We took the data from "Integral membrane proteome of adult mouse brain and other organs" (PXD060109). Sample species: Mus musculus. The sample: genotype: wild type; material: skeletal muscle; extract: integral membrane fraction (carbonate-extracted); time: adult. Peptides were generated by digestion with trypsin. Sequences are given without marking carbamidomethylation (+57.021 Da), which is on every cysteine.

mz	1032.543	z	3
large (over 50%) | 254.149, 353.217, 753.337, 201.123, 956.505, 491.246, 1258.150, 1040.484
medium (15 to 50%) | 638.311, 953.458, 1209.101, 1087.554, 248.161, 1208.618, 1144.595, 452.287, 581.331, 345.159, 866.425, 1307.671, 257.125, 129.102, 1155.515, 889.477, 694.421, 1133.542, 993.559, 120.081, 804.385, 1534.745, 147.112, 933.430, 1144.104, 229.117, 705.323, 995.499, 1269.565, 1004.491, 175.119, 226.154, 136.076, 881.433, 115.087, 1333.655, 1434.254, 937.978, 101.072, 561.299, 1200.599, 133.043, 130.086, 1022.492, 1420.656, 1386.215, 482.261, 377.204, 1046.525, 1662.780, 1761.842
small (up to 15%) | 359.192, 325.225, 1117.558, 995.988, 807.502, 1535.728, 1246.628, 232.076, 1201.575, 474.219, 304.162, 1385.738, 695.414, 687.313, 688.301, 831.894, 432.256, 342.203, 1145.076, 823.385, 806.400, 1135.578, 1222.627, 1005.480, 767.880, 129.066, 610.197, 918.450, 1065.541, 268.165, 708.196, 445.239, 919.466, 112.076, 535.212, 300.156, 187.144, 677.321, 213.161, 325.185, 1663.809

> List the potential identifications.
DLPK(+27.99)VVELLADIVQNSSLEDSQIEKER
Confidence: 90%

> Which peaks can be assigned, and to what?
- Q immonium, 101.072
- y1, 175.119
- a2, 201.123
- b2, 229.117
- internal LAD, 300.156
- y2, 304.162
- internal VEL, 342.203
- internal PK(+27.99)V, 353.217
- y3, 432.256
- y7(2+), 445.239
- internal PK(+27.99)VV, 452.287
- b4, 482.261
- y4, 561.299
- b5, 581.331
- y13(2+), 767.880
- y14-NH3(2+), 823.385
- y14(2+), 831.894
- y15(2+), 881.433
- y7, 889.477
- y16(2+), 937.978
- y25(3+), 956.505
- y17(2+), 995.499
- y8, 1004.491
- y18-NH3(2+), 1022.492
- y19(2+), 1087.554
- y9, 1133.542
- y20-NH3(2+), 1135.578
- y20(2+), 1144.104
- y20(2+) isotope, 1144.595
- y21(2+), 1208.618
- y10, 1246.628
- y22(2+), 1258.150
- y23(2+), 1307.671
- y11, 1333.655
- y24(2+), 1385.738
- y25(2+), 1434.254
- y13, 1534.745
- y14, 1662.780
- y15, 1761.842